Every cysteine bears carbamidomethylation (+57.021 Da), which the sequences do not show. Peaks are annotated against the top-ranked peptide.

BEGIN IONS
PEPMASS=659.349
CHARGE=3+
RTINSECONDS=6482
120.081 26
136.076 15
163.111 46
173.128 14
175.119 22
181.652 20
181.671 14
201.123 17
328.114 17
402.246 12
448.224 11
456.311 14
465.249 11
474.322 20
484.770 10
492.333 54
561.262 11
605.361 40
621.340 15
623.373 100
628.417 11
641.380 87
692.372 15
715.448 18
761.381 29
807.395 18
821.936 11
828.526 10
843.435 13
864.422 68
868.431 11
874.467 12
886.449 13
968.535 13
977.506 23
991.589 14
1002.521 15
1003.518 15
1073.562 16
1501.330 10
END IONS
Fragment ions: 465.249 y3, 621.340 y5, 692.372 y6, 807.395 y7, 864.422 y8, 977.506 y9, 201.123 b2, 886.449 b9, 448.224 y3-NH3, 1073.562 y10-NH3, 868.431 b9-H2O, 173.128 a2
Ranking: {"LSVADTGIELLGDAGVW[Trp->Kynurenin]QK": "40%"}

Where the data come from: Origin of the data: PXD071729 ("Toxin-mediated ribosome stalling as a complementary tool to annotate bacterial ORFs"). The sample comes from Mycobacterium tuberculosis H37Rv. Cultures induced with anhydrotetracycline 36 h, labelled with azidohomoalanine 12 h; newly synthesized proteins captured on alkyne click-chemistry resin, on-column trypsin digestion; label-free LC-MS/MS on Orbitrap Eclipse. Proteins were digested with trypsin. MS used: Orbitrap Eclipse.